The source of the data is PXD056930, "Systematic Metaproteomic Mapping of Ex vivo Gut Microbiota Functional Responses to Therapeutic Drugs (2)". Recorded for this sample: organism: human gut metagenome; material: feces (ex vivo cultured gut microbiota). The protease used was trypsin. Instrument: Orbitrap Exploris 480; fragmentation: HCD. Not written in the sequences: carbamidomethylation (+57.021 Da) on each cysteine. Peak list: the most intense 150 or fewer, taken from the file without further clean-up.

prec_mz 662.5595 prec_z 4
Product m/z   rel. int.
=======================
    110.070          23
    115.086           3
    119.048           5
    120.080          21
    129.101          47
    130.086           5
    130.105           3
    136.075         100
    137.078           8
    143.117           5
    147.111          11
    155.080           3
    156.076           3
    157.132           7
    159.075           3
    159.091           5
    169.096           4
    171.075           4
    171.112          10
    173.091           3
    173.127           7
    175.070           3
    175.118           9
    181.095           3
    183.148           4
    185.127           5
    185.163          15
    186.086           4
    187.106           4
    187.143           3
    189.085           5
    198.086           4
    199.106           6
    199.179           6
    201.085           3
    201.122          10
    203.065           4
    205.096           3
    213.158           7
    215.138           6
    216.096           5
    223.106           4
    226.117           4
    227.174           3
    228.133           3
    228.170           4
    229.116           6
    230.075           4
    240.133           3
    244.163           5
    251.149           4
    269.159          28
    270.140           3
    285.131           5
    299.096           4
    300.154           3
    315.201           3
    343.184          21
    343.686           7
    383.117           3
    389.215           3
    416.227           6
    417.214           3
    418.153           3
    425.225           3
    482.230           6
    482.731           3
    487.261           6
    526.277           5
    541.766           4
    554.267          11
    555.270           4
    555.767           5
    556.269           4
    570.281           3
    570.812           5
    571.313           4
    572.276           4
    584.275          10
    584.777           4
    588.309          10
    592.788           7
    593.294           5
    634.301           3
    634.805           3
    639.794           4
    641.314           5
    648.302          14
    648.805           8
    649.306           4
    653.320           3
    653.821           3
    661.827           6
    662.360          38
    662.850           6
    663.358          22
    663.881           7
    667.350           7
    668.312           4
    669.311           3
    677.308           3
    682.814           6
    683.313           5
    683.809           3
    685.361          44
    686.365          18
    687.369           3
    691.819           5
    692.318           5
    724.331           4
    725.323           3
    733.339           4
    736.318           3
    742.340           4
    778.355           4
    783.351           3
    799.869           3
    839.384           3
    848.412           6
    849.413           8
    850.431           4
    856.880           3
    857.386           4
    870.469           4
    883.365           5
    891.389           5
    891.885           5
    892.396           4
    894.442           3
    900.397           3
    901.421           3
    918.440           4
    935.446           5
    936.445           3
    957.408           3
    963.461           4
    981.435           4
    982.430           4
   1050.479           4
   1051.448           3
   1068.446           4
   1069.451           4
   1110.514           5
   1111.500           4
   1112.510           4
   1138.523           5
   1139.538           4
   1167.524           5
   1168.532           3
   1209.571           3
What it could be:
- KVSPNDHANFGQSTNDSYPTAFHL (firm)
Modified residues: none
Molecular formula: C116H167N33O39
Monoisotopic mass: 2646.2099 Da
Mass error: -0.4 ppm
Matched intensity: 56%
Observed mass: 2646.209 Da
Termini: one end was not made by the enzyme
Peak assignments:
  110.070 immonium H
  120.080 immonium F
  136.075 immonium Y
  137.078 immonium Y isotope
  155.080 int TA-H2O
  169.096 int VS-H2O
  171.075 int ST-H2O
  171.112 int PT-CO
  173.091 int TA
  175.070 int DS-CO
  181.095 int PT-H2O
  186.086 int AN
  187.106 int VS
  189.085 int ST
  198.086 int QS-H2O
  199.106 int PT
  203.065 int DS
  205.096 int FG
  216.096 int QS
  228.170 b2
  230.075 int ND
  251.149 y2-H2O
  269.159 y2
  270.140 int PTA
  285.131 int FH
  315.201 b3
  343.184 y6++
  343.686 y6++ isotope
  416.227 y3
  418.153 int STND
  482.230 b9++
  482.731 b9++ isotope
  487.261 y4
  554.267 int PTAFH
  555.270 int PTAFH isotope
  555.767 b10++
  556.269 b10++ isotope
  584.275 b11++
  584.777 b11++ isotope
  588.309 y5
  639.794 b12-NH3++
  641.314 b6
  648.302 b12++
  648.805 b12++ isotope
  649.306 b12++ 2nd isotope
  667.350 y6-H2O
  682.814 b13-H2O++
  683.313 b13-H2O++ isotope
  683.809 b13-H2O++ 2nd isotope
  685.361 y6
  686.365 y6 isotope
  687.369 y6 2nd isotope
  691.819 b13++
  692.318 b13++ isotope
  733.339 b14-H2O++
  742.340 b14++
  778.355 y21+++
  839.384 b23+++
  848.412 y7
  849.413 b8
  856.880 b16++
  857.386 b16++ isotope
  891.389 b17-H2O++
  891.885 b17-H2O++ isotope
  900.397 b17++
  935.446 y8
  936.445 y8 isotope
  963.461 b9
  1050.479 y9
  1110.514 b10
  1167.524 b11
  1168.532 b11 isotope